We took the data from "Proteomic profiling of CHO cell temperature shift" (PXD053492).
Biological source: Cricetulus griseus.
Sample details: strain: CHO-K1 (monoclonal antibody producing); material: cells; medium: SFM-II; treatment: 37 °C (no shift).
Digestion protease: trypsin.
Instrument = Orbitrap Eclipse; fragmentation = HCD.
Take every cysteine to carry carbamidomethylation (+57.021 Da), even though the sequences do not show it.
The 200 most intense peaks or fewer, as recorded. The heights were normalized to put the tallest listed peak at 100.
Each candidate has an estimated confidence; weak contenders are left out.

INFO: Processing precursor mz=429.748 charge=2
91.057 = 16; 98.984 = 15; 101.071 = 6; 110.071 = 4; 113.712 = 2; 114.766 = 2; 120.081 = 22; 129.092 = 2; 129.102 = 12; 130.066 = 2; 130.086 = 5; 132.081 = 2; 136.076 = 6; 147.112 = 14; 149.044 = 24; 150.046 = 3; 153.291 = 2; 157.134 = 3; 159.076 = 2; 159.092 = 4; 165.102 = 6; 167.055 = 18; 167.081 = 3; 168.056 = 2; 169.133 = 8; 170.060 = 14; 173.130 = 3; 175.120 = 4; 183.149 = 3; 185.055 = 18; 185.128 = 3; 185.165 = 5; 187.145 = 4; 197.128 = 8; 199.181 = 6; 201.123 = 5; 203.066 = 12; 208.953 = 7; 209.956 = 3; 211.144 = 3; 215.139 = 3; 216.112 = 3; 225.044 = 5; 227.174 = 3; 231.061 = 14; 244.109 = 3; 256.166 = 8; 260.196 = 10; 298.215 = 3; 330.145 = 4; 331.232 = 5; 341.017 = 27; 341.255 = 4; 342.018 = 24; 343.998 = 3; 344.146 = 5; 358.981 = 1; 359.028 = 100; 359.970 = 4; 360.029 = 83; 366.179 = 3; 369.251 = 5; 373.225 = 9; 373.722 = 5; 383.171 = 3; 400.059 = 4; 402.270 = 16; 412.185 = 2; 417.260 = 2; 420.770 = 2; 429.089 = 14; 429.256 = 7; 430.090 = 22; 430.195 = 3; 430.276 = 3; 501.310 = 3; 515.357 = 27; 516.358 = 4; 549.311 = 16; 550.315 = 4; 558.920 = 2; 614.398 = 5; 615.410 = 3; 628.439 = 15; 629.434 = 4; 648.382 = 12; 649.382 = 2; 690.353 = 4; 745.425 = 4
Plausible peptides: {"DDLLAAIK": "99%"}
Mods: none; Chemical formula: C38H67N9O13; Calculated mass: 857.4858 Da; Matched intensity: 17%; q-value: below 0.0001; Residues whose order the peaks leave open: none
Assignments:
* 515.357 = y5
* 402.270 = y4
* 628.439 = y6
* 231.061 = b2
* 147.112 = y1
* 203.066 = a2
* 129.102 = y1-H2O
* 260.196 = y2
* 344.146 = b3
* 130.086 = y1-NH3
* 331.232 = y3
* 516.358 = y5 13C